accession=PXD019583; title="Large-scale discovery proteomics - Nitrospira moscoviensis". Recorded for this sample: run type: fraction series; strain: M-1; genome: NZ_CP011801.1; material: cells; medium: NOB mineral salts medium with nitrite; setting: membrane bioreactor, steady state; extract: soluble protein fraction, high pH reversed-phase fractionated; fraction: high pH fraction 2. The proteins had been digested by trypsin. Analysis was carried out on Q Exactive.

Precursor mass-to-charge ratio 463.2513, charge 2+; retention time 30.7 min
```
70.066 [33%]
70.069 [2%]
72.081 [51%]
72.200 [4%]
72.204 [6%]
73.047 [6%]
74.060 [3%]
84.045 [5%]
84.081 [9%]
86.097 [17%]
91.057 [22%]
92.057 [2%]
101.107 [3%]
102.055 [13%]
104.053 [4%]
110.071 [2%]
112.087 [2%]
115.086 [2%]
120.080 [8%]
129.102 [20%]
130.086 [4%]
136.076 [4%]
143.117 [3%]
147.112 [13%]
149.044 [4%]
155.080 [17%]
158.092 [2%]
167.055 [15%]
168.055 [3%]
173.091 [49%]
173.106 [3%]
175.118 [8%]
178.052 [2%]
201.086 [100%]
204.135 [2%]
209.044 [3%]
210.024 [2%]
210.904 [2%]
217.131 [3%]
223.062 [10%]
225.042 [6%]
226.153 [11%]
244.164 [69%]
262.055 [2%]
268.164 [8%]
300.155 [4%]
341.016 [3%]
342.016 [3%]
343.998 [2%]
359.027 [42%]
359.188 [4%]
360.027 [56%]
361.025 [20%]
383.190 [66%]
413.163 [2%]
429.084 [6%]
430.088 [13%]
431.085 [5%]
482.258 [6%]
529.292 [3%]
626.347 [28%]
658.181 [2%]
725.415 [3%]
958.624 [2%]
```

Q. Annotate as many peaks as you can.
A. 147.112: y1 +K, 244.164: y2 +P, 359.188: y3 +D, 529.292: y5 +GL, 626.347: y6 +P, 725.415: y7 +V, 201.086: b2 +AE, 300.155: b3 +V, 129.102: y1-H2O, 130.086: y1-NH3, 226.153: y2-H2O, 173.091: a2, 155.080: PG internal, 268.164: PGL internal, 383.190: EVPG internal, 70.066: imm(P), 72.081: imm(V), 84.045: imm(E-H2O), 84.081: imm(K-NH3), 86.097: imm(L/I), 101.107: imm(K), 102.055: imm(E)

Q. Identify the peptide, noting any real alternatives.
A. AEVPGLDPK
How sure: confident
Other contenders: none close

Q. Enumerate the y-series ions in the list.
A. y1, y2, y3, y5, y6 and y7.

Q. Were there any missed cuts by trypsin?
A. No missed sites.